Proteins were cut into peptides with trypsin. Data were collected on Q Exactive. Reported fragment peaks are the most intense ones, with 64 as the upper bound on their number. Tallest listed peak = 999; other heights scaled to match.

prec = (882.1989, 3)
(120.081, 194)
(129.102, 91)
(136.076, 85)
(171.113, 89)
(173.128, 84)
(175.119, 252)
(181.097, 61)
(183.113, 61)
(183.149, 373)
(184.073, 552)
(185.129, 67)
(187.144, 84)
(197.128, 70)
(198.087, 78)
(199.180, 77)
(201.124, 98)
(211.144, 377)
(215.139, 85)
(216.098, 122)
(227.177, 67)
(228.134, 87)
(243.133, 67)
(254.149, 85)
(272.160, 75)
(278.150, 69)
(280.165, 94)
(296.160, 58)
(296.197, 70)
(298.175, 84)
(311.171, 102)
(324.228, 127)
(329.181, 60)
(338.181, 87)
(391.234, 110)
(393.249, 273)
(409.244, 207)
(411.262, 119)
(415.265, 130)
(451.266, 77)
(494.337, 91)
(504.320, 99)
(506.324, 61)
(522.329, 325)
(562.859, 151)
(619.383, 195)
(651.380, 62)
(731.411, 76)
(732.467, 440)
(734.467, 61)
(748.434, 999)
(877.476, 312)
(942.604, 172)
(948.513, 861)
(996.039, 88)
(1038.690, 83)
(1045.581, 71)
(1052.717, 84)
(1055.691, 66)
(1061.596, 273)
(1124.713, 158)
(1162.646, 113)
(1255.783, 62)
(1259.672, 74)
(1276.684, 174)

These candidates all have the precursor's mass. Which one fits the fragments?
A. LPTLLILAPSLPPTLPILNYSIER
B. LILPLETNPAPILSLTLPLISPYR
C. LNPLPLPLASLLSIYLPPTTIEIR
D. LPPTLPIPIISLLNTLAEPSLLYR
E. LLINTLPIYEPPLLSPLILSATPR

D, sequence LPPTLPIPIISLLNTLAEPSLLYR.

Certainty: very high
Ions assigned:
| m/z | ion |
|---|---|
| 748.434 | y6 |
| 948.513 | y8 |
| 732.467 | b7 |
| 211.144 | b2 |
| 183.149 | a2 |
| 522.329 | b5 |
| 877.476 | y7 |
| 1061.596 | y9 |
| 175.119 | y1 |
| 409.244 | b4 |
| 619.383 | b6 |
| 1276.684 | y11 |
| 942.604 | b9 |
| 1124.713 | b11-H2O |
| 324.228 | internal LPI |
| 216.098 | internal NT |
| 411.262 | internal PIIS |
| 1162.646 | y10 |
| 391.234 | b4-H2O |
| 311.171 | internal LNT-H2O |
| 504.320 | b5-H2O |
| 201.124 | internal IS |
| 280.165 | internal PSL-H2O |
| 494.337 | a5 |
| 338.181 | y2 |
| 228.134 | internal LN |
| 136.076 | imm(Y) |
| 215.139 | internal TL |
| 298.175 | internal PSL |
| 187.144 | internal TL-CO |
| 173.128 | internal IS-CO |
| 198.087 | internal NT-H2O |
| 451.266 | y3 |
| 199.180 | internal II-CO |
| 731.411 | y6-NH3 |
| 1259.672 | y11-NH3 |
| 197.128 | internal TL-H2O |
| 278.150 | internal PPT-H2O |
| 185.129 | internal LA |
| 227.177 | internal II |
| 1055.691 | b10 |
| 651.380 | y5 |
| 183.113 | internal IS-H2O |
| 329.181 | internal LNT |
| 296.160 | internal PPT |